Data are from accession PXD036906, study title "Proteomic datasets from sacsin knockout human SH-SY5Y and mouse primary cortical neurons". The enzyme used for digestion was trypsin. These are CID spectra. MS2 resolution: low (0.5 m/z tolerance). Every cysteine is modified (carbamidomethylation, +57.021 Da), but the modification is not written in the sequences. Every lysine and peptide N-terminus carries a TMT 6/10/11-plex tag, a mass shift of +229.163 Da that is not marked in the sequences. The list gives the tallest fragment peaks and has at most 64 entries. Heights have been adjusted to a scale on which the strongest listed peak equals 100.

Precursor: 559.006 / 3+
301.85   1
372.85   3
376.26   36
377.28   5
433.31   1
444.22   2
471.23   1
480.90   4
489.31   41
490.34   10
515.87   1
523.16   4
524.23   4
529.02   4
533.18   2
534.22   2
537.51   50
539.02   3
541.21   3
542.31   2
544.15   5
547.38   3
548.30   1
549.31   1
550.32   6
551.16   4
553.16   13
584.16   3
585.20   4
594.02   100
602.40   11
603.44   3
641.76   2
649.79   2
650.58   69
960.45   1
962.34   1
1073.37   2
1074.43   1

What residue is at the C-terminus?
K, lysine.

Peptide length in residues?
Its length is 11 residues.

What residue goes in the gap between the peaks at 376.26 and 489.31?
Between the peaks lies a gap of 113.05, matching leucine or isoleucine (L/I), for which the residue mass is 113.08.

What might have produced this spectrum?
TISEGENLLLK
Conf.: 99%

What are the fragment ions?
- 376.26: y1
- 489.31: y2
- 602.40: y3
- 960.45: b7
- 480.90: b7^2
- 537.51: b8^2
- 594.02: b9^2
- 650.58: b10^2
- 553.16: precursor-H2O^3
- 377.28: y1 13C
- 490.34: y2 13C
- 603.44: y3 13C